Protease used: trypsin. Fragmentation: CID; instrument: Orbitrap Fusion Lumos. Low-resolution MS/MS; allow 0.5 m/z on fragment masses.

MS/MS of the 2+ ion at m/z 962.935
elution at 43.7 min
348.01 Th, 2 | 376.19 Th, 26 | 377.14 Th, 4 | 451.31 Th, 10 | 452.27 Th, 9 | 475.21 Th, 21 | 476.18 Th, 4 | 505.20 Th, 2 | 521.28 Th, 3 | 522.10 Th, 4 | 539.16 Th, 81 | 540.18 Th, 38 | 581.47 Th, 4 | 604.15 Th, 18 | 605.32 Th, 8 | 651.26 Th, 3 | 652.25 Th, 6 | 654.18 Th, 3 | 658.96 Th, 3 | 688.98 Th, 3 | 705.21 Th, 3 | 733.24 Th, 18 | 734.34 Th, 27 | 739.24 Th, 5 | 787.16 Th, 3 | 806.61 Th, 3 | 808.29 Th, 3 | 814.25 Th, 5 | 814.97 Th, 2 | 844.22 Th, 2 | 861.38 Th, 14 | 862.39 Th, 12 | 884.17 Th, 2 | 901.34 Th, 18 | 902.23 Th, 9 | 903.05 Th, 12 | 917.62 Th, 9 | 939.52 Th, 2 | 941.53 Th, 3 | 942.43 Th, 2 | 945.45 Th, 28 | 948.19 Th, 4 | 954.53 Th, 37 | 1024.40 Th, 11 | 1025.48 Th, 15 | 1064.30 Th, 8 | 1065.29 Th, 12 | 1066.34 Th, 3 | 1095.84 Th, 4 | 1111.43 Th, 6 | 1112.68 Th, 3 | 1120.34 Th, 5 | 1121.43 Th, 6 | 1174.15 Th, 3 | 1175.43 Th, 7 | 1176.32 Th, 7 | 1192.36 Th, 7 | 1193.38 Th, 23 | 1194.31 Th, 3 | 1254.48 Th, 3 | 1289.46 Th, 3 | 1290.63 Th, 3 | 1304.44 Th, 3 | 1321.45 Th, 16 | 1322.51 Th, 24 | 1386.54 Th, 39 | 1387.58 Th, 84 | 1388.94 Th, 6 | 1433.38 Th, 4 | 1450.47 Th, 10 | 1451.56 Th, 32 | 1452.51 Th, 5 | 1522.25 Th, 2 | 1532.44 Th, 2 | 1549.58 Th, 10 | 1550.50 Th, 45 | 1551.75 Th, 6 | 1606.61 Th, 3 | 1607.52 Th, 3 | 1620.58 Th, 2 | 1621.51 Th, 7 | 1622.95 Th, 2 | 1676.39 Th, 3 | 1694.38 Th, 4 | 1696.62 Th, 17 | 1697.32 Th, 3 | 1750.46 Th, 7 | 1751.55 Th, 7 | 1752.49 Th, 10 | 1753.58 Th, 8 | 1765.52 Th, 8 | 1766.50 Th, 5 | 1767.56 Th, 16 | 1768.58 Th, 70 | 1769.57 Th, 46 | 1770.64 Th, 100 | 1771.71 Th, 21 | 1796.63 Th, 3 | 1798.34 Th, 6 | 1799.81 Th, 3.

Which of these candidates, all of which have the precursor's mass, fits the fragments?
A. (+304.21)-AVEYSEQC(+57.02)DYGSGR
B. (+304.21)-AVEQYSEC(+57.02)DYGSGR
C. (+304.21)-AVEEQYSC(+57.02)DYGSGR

Best fit: C
b and y ions matched in the spectrum: 14 for A, 14 for B and 20 for C.

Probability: 0.99
Assigned peaks: 376.19 b1 or y4, 451.31 y8^2, 475.21 b2, 476.18 b2 isotope, 522.10 y5-NH3, 539.16 y5, 540.18 y5 isotope, 604.15 b3, 605.32 b3 isotope, 654.18 y6, 733.24 b4, 814.25 y7, 861.38 b5, 884.17 y8-NH3, 901.34 y8, 902.23 y8 isotope, 1024.40 b6, 1064.30 y9, 1111.43 b7, 1175.43 y10-NH3, 1192.36 y10, 1254.48 b8-NH3, 1304.44 y11-NH3, 1321.45 y11, 1386.54 b9, 1433.38 y12-NH3, 1450.47 y12, 1549.58 y13 or b10, 1606.61 b11, 1607.52 b11 isotope